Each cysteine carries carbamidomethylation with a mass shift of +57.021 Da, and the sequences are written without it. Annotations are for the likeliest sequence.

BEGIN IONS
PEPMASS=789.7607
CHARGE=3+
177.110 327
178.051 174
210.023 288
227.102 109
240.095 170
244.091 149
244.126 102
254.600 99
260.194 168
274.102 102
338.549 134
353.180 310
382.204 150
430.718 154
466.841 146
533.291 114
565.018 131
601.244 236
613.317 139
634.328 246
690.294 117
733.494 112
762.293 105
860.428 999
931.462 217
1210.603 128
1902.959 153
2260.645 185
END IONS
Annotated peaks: {"260.194": "y2", "533.291": "y5", "634.328": "y6", "860.428": "y8", "430.718": "y8(2+)", "931.462": "y9", "613.317": "b5", "1210.603": "b11", "240.095": "b2-H2O", "353.180": "b3-H2O", "227.102": "internal PE", "244.091": "internal QD", "274.102": "internal ASD", "601.244": "internal PETASD"}
Best hit: EQLLEALQDLGILAPETASDLK
Estimated confidence: 90%
Formula: C104H175N25O37 | Calculated monoisotopic mass: 2366.2581 Da | Error: +0.9 ppm | Matched intensity: 59% | Backbone bonds with an ion: 7 of 21 | Source protein: U8 snoRNA-decapping enzyme (Nudt16l2, E9Q9G1) | Residues: 170-191 | Order not fixed by the main ion series: E1-E5, A6-G11, P15-E16, A18-D20, L21-K22

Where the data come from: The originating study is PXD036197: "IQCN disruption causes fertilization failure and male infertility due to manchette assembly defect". The sample is from Mus musculus. The study examines how loss of the IQ-motif protein IQCN causes sperm head defects and fertilization failure. Calmodulin was immunoprecipitated from testes of wild-type and Iqcn knockout mice (two per group) and co-precipitated proteins were quantified label-free by LC-MS to find calmodulin-binding proteins altered by IQCN loss. Sample details: strain: C57BL/6J; material: testis; time: 8 weeks of age; extract: calmodulin immunoprecipitation eluate. The digest was prepared with trypsin. Instrument for these spectra: Q Exactive HF. Charge deconvolution was applied to those fragments whose charge was readable.